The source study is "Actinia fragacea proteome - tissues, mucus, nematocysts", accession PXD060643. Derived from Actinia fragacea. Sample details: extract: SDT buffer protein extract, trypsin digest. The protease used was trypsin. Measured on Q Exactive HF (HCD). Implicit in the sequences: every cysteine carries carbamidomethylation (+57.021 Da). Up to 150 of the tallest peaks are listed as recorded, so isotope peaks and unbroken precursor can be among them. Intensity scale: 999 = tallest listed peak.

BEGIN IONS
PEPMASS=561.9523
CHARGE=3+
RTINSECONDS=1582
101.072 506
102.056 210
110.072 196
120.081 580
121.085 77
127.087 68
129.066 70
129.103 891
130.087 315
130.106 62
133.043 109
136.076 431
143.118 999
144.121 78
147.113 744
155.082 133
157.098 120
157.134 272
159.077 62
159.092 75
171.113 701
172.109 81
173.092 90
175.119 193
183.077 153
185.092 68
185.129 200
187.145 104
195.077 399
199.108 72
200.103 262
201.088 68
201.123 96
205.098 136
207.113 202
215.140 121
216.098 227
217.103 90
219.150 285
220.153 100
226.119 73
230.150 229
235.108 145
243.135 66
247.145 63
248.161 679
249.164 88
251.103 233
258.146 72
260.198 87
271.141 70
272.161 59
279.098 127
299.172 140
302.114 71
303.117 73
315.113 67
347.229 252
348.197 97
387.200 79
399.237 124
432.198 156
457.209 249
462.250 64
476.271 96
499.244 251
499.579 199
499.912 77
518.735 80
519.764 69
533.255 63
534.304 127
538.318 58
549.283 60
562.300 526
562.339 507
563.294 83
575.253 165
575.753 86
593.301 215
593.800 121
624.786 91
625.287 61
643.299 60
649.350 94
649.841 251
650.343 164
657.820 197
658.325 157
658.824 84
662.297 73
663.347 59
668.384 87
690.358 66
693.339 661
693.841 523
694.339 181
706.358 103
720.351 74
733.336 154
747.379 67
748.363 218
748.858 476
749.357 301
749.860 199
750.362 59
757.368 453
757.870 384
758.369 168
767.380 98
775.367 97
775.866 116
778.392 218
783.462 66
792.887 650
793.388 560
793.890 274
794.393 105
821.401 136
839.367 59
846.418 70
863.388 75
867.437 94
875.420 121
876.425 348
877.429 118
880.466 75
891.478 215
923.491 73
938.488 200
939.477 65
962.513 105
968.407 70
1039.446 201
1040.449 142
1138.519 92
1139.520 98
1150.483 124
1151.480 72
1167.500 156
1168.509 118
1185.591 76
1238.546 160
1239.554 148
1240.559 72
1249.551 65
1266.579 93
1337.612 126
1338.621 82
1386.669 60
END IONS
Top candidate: VAQAEFDRQYEVTK
Match probability: 99%
Modifications: none
Elemental formula: C74H114N20O25
Theoretical neutral mass: 1682.8264 Da
Error: +5.1 ppm
Bonds covered: 11 of 13
Measured neutral mass: 1682.835 Da
Peak labels: 147.113: y1 +K, 248.161: y2 +T, 347.229: y3 +V, 476.271: y4 +E, 923.491: y7 +RQY, 462.250: y7^2, 519.764: y8^2 +D, 1185.591: y9 +F, 593.301: y9^2, 657.820: y10^2 +E, 693.339: y11^2 +A, 757.368: y12^2 +Q, 792.887: y13^2 +A, 171.113: b2 +VA, 299.172: b3 +Q, 1337.612: b11, 129.103: y1-H2O, 130.087: y1-NH3, 230.150: y2-H2O, 748.363: y12-H2O^2, 748.858: y12-NH3^2, 143.118: a2, 172.109: int AQ-CO, 173.092: int AE-CO, 183.077: int AE-H2O, 200.103: int AQ, 201.088: int AE, 201.123: int VT, 271.141: int AQA, 101.072: immonium Q, 102.056: immonium E, 120.081: immonium F, 136.076: immonium Y, 121.085: immonium F isotope, 130.106: y1-H2O isotope, 144.121: a2 isotope, 249.164: y2 isotope, 593.800: y9^2 isotope, 658.325: y10^2 isotope, 658.824: y10^2 2nd isotope, 693.841: y11^2 isotope, 694.339: y11^2 2nd isotope, 749.357: y12-NH3^2 isotope, 749.860: y12-NH3^2 2nd isotope, 750.362: y12-NH3^2 3rd isotope, 757.870: y12^2 isotope, 758.369: y12^2 2nd isotope, 793.388: y13^2 isotope, 793.890: y13^2 2nd isotope, 794.393: y13^2 3rd isotope, 1338.621: b11 isotope